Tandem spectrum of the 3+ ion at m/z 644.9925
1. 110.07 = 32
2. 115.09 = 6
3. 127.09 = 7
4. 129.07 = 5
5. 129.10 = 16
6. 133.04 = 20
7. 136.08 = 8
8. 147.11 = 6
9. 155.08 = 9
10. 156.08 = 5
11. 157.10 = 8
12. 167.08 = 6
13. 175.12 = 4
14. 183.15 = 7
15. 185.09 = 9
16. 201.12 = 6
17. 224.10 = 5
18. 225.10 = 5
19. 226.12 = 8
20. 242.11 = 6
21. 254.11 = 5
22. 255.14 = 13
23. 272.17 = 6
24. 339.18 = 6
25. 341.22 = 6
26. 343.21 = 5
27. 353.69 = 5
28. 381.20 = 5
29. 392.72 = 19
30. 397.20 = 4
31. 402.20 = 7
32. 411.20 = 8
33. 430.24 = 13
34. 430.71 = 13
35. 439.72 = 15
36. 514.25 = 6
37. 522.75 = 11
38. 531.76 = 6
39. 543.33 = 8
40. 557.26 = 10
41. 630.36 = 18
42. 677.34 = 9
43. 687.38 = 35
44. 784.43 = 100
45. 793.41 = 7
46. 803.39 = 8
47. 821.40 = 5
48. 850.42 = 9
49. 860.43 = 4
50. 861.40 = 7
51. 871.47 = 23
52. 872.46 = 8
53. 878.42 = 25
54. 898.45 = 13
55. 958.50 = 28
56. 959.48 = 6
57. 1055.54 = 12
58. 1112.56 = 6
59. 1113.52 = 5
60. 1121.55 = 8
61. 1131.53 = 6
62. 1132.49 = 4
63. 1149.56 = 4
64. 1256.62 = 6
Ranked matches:
1. HSRAPQGSGPSSPGSLSAPR - confident, 99%
Modified residues: none
Molecular formula: C79H129N29O28
Share of listed intensity explained: 78%
Measured neutral mass: 1931.956 Da
Residues the ladder does not order: A4-Q6, G7-S8
Peak labels: imm H (110.07) | internal GP-CO (127.09) | internal GP (155.08) | internal PS-CO (157.10) | internal PS-H2O (167.08) | y1 (175.12) | internal PS (185.09) | internal SL (201.12) | internal SGP-H2O (224.10) | b2 (225.10) | internal PQ (226.12) | internal SGP (242.11) | y2-NH3 (255.14) | y2 (272.17) | b6++ (339.18) | y3 (343.21) | b3 (381.20) | y8++ (392.72) | b8-H2O++ (402.20) | b8++ (411.20) | y4 (430.24) | b9-H2O++ (430.71) | b9++ (439.72) | b11-H2O++ (522.75) | b11++ (531.76) | y5 (543.33) | y6 (630.36) | b6 (677.34) | y7 (687.38) | y8 (784.43) | a8 (793.41) | b8-H2O (803.39) | b8 (821.40) | b9-NH3 (861.40) | y9 (871.47) | b9 (878.42) | y19++ (898.45) | y10 (958.50) | y11 (1055.54) | y12 (1112.56) | b12-H2O (1131.53) | y14 (1256.62)

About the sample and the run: Sample details: run type: standard. Peptide fragmentation: HCD. The peptides are synthetic standards.